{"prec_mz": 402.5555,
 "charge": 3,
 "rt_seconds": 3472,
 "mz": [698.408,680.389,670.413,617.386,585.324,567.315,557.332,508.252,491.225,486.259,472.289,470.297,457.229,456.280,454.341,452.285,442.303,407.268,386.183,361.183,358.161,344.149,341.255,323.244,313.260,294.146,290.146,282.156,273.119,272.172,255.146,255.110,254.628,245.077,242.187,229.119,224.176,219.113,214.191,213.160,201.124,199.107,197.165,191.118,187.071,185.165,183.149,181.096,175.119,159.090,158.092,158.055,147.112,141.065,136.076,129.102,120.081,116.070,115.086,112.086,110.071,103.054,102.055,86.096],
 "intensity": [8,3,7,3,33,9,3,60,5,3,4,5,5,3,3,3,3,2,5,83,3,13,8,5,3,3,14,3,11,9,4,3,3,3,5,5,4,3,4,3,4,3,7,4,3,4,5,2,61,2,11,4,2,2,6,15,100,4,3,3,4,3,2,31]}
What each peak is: 175.119 -> y1, 290.146 -> y2, 361.183 -> y3, 181.096 -> y3^2, 508.252 -> y4, 254.628 -> y4^2, 242.187 -> b2, 341.255 -> b3, 470.297 -> b4, 585.324 -> b5, 698.408 -> b6, 158.092 -> y1-NH3, 273.119 -> y2-NH3, 491.225 -> y4-NH3, 224.176 -> b2-H2O, 323.244 -> b3-H2O, 452.285 -> b4-H2O, 567.315 -> b5-H2O, 214.191 -> a2, 313.260 -> a3, 442.303 -> a4, 557.332 -> a5, 670.413 -> a6, 185.165 -> internal LV-CO, 187.071 -> internal AD, 191.118 -> internal FA-CO, 201.124 -> internal VE-CO, 213.160 -> internal LV, 219.113 -> internal FA, 229.119 -> internal VE, 245.077 -> internal ED, 358.161 -> internal EDL, 457.229 -> internal LVED, 86.096 -> Imm-L/I, 102.055 -> Imm-E, 112.086 -> Imm-R-NH3, 120.081 -> Imm-F
Best candidate: KLVEDLFADR (secure, 99%)
PTMs: none | Chemical formula: C54H88N14O17 | Theoretical neutral mass: 1204.6452 Da | Precursor mass error: -0.4 ppm | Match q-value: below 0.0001 | Protein: Activating signal cointegrator 1 complex subunit 3 family 1 ASCC3L1, putative (TGME49_223390, S8G5E6) | Protein positions: 849-858 | Protein's organism: Toxoplasma gondii | Order not shown by the fragments: K1-L2

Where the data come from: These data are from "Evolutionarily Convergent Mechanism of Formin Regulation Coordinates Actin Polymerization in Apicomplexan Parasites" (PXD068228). Sample origin: Toxoplasma gondii ME49. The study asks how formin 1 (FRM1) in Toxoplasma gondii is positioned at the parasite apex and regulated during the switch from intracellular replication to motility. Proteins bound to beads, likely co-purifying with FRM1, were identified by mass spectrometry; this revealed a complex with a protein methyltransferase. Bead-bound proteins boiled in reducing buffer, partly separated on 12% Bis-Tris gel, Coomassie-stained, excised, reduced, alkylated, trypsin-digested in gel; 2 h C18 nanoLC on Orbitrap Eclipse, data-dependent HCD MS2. Recorded for this sample: strain: ME49; extract: in-gel tryptic digest. enzyme=trypsin. Analysis was carried out on Orbitrap Eclipse.